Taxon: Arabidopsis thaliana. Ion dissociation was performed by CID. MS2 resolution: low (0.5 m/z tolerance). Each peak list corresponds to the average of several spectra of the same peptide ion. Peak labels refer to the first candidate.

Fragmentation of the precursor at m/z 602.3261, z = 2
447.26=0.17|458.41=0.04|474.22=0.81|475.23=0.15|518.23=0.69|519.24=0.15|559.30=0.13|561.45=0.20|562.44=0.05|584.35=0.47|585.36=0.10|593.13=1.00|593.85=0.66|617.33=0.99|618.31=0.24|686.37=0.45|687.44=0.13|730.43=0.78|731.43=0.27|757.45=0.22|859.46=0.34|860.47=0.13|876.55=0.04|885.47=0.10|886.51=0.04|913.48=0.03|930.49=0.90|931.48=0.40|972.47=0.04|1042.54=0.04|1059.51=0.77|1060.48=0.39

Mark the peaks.
parent-18^2 593.13, y6 617.33, y9 930.49, b3 474.22, y7 730.43, y5 518.23, b5 686.37, y9 M+1 931.48, y8 859.46, y7 M+1 731.43, y6 M+1 618.31, b6 757.45, y4 447.26, y5 M+1 519.24, b3 M+1 475.23, a4 559.30, y8 M+1 860.47, b5 M+1 687.44, b7 885.47, b7 M+1 886.51, b8 972.47, y9-17 913.48

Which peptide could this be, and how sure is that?
* [+144.1021]-EAEIVAQSGR (prob. 0.99)

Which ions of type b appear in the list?
b3, b5, b6, b7 and b8.

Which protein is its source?
Protein translocase subunit SECA1, chloroplastic (SECA1, Q9SYI0), residues 544 to 553.